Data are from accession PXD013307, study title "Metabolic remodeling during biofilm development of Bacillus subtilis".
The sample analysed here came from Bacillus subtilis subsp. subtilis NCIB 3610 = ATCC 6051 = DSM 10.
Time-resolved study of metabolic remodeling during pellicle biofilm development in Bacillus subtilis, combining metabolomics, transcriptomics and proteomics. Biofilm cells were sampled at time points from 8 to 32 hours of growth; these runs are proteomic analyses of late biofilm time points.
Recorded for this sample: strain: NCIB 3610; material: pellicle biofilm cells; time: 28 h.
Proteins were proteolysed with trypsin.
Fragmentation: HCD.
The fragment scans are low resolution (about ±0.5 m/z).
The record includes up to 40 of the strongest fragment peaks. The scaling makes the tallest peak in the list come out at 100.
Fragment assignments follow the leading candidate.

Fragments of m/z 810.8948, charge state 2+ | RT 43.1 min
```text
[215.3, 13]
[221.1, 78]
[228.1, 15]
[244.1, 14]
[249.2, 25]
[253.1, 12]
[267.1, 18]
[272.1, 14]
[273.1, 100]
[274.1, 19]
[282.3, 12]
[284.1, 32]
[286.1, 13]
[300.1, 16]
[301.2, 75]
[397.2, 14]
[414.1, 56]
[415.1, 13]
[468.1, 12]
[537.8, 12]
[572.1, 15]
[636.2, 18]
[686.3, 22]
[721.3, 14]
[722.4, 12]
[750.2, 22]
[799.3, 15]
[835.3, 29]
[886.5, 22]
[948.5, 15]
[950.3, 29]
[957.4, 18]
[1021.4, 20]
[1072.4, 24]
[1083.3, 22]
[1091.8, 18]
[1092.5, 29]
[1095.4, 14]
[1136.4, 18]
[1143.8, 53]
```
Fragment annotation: y(6)+ 636.2; y(7)+ 750.2; y(9)+ 950.3; y(10)+ 1021.4; y(11)+ 1136.4; b(2)+ 301.2; b(3)+ 414.1; b(2)-NH3+ 284.1; b(3)-NH3+ 397.2; b(4)-NH3+ 468.1; a(2)+ 273.1; a(5)+ 572.1; a(9)+ 957.4; b(3)+ iso1 415.1
Ranked matches:
* NWLADASLNGSGM(ox)LR [0.99]
Molecular formula: C68H109N21O23S | Theoretical neutral mass: 1619.7726 Da | Mass error: +1.5 ppm | Matched intensity: 45% | Cleavages seen: 7 of 14 | Organism: Bacillus subtilis | Order taken from the database: N1-W2, S7-L8, G10-R15